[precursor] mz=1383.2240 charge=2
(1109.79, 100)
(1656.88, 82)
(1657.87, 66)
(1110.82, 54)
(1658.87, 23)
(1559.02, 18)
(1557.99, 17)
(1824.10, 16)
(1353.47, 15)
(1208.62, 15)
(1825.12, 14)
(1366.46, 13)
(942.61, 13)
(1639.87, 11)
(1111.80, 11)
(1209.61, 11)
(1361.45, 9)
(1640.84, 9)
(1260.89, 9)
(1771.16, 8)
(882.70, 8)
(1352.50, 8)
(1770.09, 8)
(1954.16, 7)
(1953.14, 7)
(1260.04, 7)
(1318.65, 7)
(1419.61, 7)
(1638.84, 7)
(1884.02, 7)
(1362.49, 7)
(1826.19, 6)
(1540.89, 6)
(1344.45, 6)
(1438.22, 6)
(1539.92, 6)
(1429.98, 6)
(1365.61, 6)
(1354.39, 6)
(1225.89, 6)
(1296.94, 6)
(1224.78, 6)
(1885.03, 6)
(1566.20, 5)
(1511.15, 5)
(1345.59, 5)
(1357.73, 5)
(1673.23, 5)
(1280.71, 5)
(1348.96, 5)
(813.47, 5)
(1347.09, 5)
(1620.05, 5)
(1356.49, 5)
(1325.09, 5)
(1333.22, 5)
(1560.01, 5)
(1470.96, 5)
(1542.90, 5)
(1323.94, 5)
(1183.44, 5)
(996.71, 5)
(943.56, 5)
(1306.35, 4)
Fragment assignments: 882.70 y8, 996.71 y9 +N, 1109.79 y10 +I, 1224.78 y11 +D, 1323.94 y12 +V, 1470.96 y13 +F, 1557.99 y14 +S, 1824.10 y16 +HE, 1953.14 y17 +E, 813.47 b7, 942.61 b8 +E, 1208.62 b10 +HE, 1656.88 b14, 1884.02 b16 +IN, 1539.92 y14-H2O, 1638.84 b14-H2O, 1639.87 b14-NH3, 943.56 b8 13C, 1110.82 y10 13C, 1209.61 b10 13C, 1325.09 y12 13C, 1559.02 y14 13C, 1640.84 b14-NH3 13C, 1657.87 b14 13C, 1825.12 y16 13C, 1885.03 b16 13C, 1954.16 y17 13C
Assignment: GMRPNKEEHESFVDINPLTGIILR - 0.90
Modifications: none
Formula: C121H197N35O37S
Calculated mass: 2764.4330 Da
Error: +0.1 ppm
Share of listed intensity explained: 66%
Backbone bonds with an ion: 9 of 23
Taxon: Rattus norvegicus
Precursor neutral mass: 2764.433 Da
Residues whose order the peaks leave open: G1-E7, H9-E10, P17-R24

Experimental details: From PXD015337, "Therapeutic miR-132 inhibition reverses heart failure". The specimen is from Rattus norvegicus. Recorded for this sample: material: neonatal rat cardiomyocytes, membrane protein fraction. Proteins were proteolysed with trypsin. Instrument used: Orbitrap Fusion Lumos. Fragment tolerance: 0.5 m/z.